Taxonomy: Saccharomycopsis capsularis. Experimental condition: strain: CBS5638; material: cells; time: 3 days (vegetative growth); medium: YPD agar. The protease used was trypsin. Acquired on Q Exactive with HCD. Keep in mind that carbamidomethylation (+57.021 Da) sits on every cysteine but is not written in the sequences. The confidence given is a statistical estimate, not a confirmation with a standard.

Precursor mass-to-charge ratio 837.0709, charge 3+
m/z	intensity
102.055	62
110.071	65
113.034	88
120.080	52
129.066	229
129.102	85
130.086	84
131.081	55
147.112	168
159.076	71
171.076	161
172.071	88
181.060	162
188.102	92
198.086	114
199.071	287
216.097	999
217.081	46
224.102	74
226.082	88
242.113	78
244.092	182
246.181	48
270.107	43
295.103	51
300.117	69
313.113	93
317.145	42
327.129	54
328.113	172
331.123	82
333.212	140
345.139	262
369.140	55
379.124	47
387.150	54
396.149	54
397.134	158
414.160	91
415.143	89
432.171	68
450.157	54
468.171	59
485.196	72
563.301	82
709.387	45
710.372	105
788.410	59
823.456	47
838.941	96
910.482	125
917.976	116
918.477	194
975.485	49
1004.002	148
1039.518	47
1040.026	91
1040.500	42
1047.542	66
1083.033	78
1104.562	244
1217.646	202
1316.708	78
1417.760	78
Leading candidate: TNESAGDGTTSATVLGHSIFTESVK, confident
Modifications: none | Precursor mass error: -2.8 ppm | Share of listed intensity explained: 81% | Neutral mass: 2508.191 Da | Stretches of unproven order: T1-N2, G8-T9, S11-A12, T21-E22
Peak annotations:
Imm-E	102.055
Imm-H	110.071
Imm-F	120.080
internal AG	129.066
y1-H2O	129.102
y1-NH3	130.086
internal SA-CO	131.081
y1	147.112
internal SA	159.076
a2	188.102
b2-H2O	198.086
b2-NH3	199.071
b2	216.097
internal ES	217.081
internal NE-H2O	226.082
internal NE	244.092
y2	246.181
internal NES-H2O	313.113
a3	317.145
b3-H2O	327.129
b3-NH3	328.113
internal NES	331.123
y3	333.212
b3	345.139
b4-H2O	414.160
b4-NH3	415.143
b4	432.171
b5-H2O	485.196
y5	563.301
y13^2+	709.387
y6	710.372
y15^2+	788.410
y7	823.456
y16^2+	838.941
y8	910.482
y18^2+	917.976
y18^2+ 13C	918.477
y19^2+	975.485
y20^2+	1004.002
y21^2+	1039.518
y21^2+ 13C	1040.026
y9	1047.542
y22^2+	1083.033
y10	1104.562
y11	1217.646
y12	1316.708
y13	1417.760